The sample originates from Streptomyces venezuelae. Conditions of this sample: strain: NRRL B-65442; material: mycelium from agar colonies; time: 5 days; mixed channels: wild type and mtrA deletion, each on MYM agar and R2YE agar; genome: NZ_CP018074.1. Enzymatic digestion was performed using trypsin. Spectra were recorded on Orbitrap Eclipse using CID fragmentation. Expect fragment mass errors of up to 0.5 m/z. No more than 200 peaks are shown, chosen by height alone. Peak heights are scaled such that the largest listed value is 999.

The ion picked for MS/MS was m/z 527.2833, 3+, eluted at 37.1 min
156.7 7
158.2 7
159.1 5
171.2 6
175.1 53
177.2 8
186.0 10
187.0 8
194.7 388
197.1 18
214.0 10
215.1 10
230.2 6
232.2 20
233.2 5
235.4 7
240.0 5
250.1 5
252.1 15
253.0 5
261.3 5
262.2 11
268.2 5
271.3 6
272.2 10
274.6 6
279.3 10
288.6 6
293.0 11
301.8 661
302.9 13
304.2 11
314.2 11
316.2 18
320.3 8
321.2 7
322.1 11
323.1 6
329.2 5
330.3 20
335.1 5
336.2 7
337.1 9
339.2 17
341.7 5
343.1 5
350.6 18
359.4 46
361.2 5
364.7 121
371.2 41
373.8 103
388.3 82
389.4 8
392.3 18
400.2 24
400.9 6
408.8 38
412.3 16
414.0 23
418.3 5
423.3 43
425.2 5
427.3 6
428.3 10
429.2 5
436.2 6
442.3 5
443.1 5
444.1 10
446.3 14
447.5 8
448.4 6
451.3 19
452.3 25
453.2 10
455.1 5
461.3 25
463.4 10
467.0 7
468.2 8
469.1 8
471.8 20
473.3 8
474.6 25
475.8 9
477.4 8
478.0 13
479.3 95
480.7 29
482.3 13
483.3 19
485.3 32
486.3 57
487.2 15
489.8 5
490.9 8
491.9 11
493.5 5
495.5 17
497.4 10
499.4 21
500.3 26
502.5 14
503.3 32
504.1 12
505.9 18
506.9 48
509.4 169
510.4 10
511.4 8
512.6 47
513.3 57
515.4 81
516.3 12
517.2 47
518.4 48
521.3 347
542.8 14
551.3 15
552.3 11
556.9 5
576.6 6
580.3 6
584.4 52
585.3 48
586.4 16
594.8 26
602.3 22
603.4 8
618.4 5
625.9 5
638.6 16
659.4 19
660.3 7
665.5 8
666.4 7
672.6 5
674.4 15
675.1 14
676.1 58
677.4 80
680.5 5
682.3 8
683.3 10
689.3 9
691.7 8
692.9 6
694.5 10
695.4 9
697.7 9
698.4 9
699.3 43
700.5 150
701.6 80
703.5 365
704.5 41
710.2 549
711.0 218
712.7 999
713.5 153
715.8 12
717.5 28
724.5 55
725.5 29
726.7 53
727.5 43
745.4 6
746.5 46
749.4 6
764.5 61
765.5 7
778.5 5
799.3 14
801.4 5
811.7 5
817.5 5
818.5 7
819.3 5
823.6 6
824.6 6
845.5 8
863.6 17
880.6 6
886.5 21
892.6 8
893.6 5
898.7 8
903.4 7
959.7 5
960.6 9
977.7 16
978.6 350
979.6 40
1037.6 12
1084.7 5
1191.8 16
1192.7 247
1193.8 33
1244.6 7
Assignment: [+304.2071]-SSPTSVDVDGRR
Confidence: 0.99
Modifications: a TMTpro tag on the N-terminus
Elemental formula: C58[13C]7H111N19[15N]2O24
Calculated mass: 1578.8286 Da
Intensity explained: 44%
Protein match: Dihydrolipoyl dehydrogenase (lpdA, A0A5P2AX68)
Position in protein: 121-132
Taxon: Streptomyces venezuelae
Precursor neutral mass: 1578.828 Da
Peptide ends: one end was not made by the enzyme
Assignments: 175.1: y1, 194.7: y3++, 301.8: y5++, 359.4: y6++, 388.3: y3, 389.4: y3 isotope, 408.8: y7++, 423.3: b6-H2O++, 452.3: y8++, 461.3: b2-H2O, 479.3: b2, 485.3: y4-H2O, 486.3: y4-NH3, 487.2: y4-NH3 isotope, 503.3: y4, 504.1: y4 isotope, 521.3: p-H2O+++, 584.4: y5-H2O, 602.3: y5, 603.4: y5 isotope, 677.4: b4, 700.5: y6-NH3, 701.6: y6-NH3 isotope, 703.5: b11++, 717.5: y6, 746.5: b5-H2O, 764.5: b5, 765.5: b5 isotope, 886.5: y8-NH3, 978.6: b7, 979.6: b7 isotope, 1192.7: b9, 1193.8: b9 isotope